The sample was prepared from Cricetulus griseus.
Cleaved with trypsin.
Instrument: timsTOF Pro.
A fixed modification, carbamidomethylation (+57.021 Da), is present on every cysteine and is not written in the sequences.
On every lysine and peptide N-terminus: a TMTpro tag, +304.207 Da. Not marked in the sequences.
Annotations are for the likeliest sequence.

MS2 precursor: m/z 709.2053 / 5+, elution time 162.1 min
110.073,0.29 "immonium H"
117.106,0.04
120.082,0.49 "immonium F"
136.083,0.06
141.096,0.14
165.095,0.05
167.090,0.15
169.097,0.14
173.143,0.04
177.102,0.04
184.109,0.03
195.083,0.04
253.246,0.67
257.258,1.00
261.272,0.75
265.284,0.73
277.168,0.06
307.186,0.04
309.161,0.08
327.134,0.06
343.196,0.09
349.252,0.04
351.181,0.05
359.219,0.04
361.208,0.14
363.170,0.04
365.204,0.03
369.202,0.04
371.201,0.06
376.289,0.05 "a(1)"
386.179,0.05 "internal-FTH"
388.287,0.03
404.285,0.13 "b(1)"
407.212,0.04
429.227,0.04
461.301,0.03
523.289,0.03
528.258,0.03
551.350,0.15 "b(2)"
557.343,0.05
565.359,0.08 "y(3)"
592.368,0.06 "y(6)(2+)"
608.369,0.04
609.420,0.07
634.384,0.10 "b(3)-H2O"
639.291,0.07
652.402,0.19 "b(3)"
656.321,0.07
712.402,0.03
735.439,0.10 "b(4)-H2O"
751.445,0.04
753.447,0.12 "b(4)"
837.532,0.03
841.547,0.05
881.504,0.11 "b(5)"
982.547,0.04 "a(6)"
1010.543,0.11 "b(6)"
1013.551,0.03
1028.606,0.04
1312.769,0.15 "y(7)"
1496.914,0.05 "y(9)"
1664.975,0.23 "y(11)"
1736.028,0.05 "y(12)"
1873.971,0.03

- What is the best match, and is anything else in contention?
  VFTTQELVQAFTHAPAALEADKGGK - very strong, 99%

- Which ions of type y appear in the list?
  y3, y6, y7, y9, y11 and y12.